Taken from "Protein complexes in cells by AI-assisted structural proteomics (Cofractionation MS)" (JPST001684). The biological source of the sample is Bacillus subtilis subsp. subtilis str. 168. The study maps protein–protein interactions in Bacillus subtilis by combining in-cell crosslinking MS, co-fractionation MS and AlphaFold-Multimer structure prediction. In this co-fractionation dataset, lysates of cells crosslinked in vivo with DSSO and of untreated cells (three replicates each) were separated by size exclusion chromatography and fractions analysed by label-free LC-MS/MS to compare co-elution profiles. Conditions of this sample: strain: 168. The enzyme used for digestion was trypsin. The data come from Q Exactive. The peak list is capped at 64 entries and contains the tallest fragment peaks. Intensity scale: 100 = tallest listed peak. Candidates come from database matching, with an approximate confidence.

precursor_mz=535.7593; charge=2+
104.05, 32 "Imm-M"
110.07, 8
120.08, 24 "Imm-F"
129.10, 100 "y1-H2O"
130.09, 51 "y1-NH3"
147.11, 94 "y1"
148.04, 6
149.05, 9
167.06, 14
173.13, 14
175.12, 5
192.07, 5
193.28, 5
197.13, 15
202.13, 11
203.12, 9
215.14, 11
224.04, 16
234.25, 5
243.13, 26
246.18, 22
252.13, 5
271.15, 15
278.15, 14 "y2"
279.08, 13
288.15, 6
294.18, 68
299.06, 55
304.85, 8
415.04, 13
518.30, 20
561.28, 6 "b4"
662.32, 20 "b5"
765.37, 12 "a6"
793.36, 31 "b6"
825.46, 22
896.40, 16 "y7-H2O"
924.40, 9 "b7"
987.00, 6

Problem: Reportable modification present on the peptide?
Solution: None to report.

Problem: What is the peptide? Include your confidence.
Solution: RFQETMMK
Probability: 0.95
Next best: none close

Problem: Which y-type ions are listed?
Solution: y1 and y2.

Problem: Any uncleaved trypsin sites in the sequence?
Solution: Uncut after R1; total 1.

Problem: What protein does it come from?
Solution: Probable 3-hydroxyacyl-CoA dehydrogenase (fadN, O32178), residues 560 to 567.

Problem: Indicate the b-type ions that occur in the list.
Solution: b4, b5, b6 and b7.